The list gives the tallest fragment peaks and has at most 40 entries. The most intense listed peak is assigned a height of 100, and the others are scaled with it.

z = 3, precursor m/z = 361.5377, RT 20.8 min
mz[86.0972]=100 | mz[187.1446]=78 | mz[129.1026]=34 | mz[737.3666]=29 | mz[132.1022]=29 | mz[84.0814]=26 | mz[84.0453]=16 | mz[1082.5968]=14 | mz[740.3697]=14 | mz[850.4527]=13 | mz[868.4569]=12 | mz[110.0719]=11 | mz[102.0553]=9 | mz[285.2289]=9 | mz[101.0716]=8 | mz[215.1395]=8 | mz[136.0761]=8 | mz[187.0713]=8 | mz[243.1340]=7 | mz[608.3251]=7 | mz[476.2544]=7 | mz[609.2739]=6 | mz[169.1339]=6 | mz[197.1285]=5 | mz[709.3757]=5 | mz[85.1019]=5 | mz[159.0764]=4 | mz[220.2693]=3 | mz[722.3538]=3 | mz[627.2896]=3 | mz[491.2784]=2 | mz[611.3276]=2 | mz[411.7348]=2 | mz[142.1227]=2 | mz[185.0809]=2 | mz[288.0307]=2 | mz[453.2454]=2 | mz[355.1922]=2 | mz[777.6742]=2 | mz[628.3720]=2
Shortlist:
- TLKERHGEL 0.99
Chemical formula: C46H79N15O15; Calculated mass: 1081.5880 Da; Precursor error: +3.0 ppm; Explained intensity: 73%; Bond coverage: 6 of 8; Precursor neutral mass: 1081.591 Da; Stretches of unproven order: R5-G7
Peak identities: 132.10 y1, 611.33 y5, 740.37 y6, 868.46 y7, 491.28 y8++, 215.14 b2, 411.73 b7++, 476.25 b8++, 243.13 y2-H2O, 722.35 y6-H2O, 850.45 y7-H2O, 197.13 b2-H2O, 187.14 a2, 1082.60 prec, 159.08 GE-CO internal, 187.07 GE internal, 84.05 imm. E-H2O, 84.08 imm. K-NH3, 86.10 imm. L/I, 102.06 imm. E, 110.07 imm. H

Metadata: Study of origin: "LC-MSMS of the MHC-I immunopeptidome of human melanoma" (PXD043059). Sample species: Homo sapiens. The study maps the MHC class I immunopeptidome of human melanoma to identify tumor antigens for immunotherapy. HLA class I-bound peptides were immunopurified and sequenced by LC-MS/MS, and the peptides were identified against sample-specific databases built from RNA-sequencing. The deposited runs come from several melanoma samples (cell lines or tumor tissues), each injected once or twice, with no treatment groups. The sample: extract: MHC class I immunoprecipitated peptides. The peptides were measured without protease digestion. MS used: orbitrap.